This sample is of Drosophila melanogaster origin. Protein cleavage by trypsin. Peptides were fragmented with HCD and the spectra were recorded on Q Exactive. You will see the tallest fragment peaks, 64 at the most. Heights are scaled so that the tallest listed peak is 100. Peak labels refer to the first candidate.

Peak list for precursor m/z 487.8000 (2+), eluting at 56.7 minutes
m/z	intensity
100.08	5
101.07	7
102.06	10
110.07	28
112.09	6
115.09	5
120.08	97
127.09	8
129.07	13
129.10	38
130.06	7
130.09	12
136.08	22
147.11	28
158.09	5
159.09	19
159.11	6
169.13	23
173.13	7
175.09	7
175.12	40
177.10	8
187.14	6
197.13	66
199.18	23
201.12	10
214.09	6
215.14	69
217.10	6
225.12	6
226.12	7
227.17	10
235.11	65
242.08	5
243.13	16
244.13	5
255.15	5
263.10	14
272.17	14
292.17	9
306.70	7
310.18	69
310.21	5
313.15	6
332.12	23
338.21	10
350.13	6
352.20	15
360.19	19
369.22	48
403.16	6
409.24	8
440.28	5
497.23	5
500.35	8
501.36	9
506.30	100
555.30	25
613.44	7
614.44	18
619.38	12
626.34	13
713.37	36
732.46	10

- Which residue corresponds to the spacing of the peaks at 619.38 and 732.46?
  That is a gap of 113.08, so it matches leucine or isoleucine (L/I) (residue mass 113.08).

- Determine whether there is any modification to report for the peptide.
  None.

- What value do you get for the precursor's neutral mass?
  Applying (m/z − 1.00728) × 2 yields 973.585 Da.

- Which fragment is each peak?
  {"y4": 506.30, "a2": 215.14, "y2": 310.18, "y1-H2O": 129.10, "y1": 147.11, "Imm-Y": 136.08, "PVY internal": 360.19, "b2": 243.13, "y5": 619.38, "y1-NH3": 130.09, "y6": 732.46, "a1": 102.06, "b3-H2O": 338.21, "y2-H2O": 292.17, "y3": 409.24, "b2-H2O": 225.12, "IPV internal": 310.21}

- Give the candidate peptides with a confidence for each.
  * EILIPVYK 0.99

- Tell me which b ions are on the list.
  b2.